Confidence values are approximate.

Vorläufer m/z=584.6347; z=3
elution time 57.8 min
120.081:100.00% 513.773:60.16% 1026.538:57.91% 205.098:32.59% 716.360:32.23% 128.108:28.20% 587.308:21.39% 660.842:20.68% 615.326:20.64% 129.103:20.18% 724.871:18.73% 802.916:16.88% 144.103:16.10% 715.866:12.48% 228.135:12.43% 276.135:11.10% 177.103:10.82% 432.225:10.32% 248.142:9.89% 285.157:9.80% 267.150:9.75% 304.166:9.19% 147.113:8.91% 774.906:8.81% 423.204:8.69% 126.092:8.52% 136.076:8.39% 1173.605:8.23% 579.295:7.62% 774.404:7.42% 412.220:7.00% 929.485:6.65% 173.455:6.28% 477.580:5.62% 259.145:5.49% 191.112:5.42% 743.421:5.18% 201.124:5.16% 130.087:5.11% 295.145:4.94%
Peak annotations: 120.081 immonium F | 129.103 y1-H2O | 130.087 y1-NH3 | 147.113 y1 | 177.103 a2 | 205.098 b2 | 228.135 int VQ | 248.142 int QF-CO | 267.150 int FF-CO | 276.135 int QF | 285.157 int GVQ | 295.145 int FF | 304.166 b3 | 412.220 int PGEK | 423.204 int QFF | 432.225 b4 | 513.773 y9(2+) | 579.295 b5 | 587.308 y10(2+) | 615.326 y5 | 660.842 y11(2+) | 715.866 y12-H2O(2+) | 716.360 y12-NH3(2+) | 724.871 y12(2+) | 743.421 y6 | 774.404 y13(2+) | 774.906 y13(2+) 13C | 802.916 y14(2+) | 929.485 y8 | 1026.538 y9 | 1173.605 y10
Likeliest peptide: FGVQFFPGEKPWGQK (99%)
Precursor error: -0.5 ppm
Matched intensity: 87%
Residues whose order the peaks leave open: G8-E9, P11-Q14

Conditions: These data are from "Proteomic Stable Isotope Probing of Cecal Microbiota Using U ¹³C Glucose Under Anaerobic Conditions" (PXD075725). Recorded for this sample: organism: mouse cecal microbiota; treatment: 100% U-13C glucose labelling; medium: deoxygenated M9 medium with 0.3 g/L sodium thioglycolate; setting: anaerobic incubation. The digestion used trypsin. Data were collected with HCD fragmentation on Orbitrap Fusion Lumos.